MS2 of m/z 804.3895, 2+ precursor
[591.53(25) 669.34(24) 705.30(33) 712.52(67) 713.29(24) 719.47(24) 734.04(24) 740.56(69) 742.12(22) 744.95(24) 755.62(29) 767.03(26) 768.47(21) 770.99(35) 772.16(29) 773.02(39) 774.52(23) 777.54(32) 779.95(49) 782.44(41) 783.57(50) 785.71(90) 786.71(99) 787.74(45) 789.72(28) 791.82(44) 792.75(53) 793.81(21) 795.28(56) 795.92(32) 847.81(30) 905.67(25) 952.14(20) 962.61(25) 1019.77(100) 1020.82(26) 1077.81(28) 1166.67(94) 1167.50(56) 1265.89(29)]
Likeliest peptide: AISAVM(ox)GGGEQTDSIR
Posterior probability: 0.99
Formula: C64H110N20O26S
Calculated monoisotopic mass: 1606.7621 Da
Intensity explained: 33%
Backbone bonds with an ion: 8 of 15
Residues the ladder does not order: A1-I2, S3-A4, G9-E10, T12-R16
Assigned peaks: 591.53 = y5, 712.52 = y14 2+, 719.47 = y6, 795.28 = precursor-H2O 2+, 905.67 = y8, 962.61 = y9, 1019.77 = y10, 1020.82 = y10 isotope, 1166.67 = y11, 1167.50 = y11 isotope, 1265.89 = y12

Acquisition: The specimen is from Selaginella moellendorffii. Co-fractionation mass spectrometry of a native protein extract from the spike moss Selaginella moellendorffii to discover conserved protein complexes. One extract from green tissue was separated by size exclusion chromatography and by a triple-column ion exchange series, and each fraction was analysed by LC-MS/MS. Recorded for this sample: run type: fraction series; material: green tissue; extract: native protein extract, size exclusion chromatography; fraction: SEC fraction 05. The protein sample was treated with trypsin for digestion. Spectra from Orbitrap Fusion Lumos. Low-resolution MS/MS; allow 0.5 m/z on fragment masses.